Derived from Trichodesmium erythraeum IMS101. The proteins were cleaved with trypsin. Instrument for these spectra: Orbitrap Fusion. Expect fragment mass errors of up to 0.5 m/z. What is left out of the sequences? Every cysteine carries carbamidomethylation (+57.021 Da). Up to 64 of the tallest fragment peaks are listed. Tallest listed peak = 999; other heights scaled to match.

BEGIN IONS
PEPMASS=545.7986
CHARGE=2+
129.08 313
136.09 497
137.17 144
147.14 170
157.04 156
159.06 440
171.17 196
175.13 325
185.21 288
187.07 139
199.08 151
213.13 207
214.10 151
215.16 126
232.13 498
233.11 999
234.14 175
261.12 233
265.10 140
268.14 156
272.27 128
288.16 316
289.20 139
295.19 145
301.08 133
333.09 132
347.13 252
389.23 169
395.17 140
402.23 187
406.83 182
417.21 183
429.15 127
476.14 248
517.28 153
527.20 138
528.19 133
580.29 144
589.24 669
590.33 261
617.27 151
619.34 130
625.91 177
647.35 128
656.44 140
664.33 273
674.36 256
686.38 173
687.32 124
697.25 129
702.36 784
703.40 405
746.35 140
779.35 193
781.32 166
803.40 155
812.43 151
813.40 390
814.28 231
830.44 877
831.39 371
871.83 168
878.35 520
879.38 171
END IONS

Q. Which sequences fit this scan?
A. FLQILEDGR - secure

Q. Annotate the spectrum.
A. y1-H2O at 157.04; y1 at 175.13; y2 at 232.13; a2 at 233.11; b2 at 261.12; y5^2+ at 295.19; y3 at 347.13; b3 at 389.23; y4 at 476.14; y5 at 589.24; y5 isotope at 590.33; y6 at 702.36; y6 isotope at 703.40; y7-H2O at 812.43; y7 at 830.44; y7 isotope at 831.39

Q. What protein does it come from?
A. ATPase AAA-2 (Tery_3151, Q10ZP3), residues 435 to 443 (not unique: other genes encoding it, 1).

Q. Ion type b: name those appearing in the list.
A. b2 and b3.